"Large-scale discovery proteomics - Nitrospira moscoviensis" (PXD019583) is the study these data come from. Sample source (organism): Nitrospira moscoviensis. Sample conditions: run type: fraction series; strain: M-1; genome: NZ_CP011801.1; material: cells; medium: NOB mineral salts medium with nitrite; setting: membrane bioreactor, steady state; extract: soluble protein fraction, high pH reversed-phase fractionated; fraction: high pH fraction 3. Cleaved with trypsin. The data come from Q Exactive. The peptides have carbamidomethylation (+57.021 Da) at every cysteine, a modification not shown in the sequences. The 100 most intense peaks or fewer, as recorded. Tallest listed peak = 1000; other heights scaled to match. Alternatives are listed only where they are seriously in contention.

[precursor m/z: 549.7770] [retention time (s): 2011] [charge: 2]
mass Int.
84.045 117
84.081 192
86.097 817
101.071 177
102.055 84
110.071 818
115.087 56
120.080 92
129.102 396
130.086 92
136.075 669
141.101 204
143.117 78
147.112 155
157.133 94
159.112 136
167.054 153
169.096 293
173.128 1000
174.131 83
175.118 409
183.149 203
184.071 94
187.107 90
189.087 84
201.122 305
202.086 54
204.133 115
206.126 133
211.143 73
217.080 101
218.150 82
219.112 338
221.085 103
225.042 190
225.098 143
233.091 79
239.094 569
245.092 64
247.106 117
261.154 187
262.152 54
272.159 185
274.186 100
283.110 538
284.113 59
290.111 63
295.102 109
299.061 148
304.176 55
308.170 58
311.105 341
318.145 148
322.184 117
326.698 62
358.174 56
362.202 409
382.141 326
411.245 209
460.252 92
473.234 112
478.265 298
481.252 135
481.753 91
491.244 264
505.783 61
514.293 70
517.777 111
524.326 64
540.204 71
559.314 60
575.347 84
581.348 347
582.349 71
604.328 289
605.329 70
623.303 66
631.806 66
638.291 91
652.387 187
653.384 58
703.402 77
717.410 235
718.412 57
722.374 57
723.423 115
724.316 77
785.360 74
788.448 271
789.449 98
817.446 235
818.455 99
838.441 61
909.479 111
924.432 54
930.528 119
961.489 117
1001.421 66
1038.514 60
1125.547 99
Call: M[Oxidation]YAIIETGGK
Match confidence: very strong
Lower-ranked matches: none
Mods: oxidation on M1
Chemical formula: C48H79N11O16S
Calculated monoisotopic mass: 1097.5427 Da
Share of listed intensity explained: 37%
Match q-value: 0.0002
From protein: Large ribosomal subunit protein bL21 (rplU, A0A0K2G982)
What each peak is:
imm E-H2O 84.045
imm K-NH3 84.081
imm L/I 86.097
imm E 102.055
y1-H2O 129.102
y1-NH3 130.086
imm Y 136.075
y1 147.112
y2-NH3 187.107
y2 204.133
b2-CH4SO 247.106
y3 261.154
a2 283.110
a2 iso1 284.113
b2 311.105
b3-CH4SO 318.145
y4 362.202
b3 382.141
y5-H2O 473.234
y5 491.244
precursor-CH4SO++ 517.777
y6 604.328
y6 iso1 605.329
y7 717.410
y7 iso1 718.412
y8 788.448
y8 iso1 789.449
Probably co-isolated: TVAIHSEADAAGLHVR (3+), giving y1 175.118, b2 201.122, b3 272.159, y2 274.186, y3 411.245, y4 524.326, y5 581.348, y6 652.387, y7 723.423, b9 924.432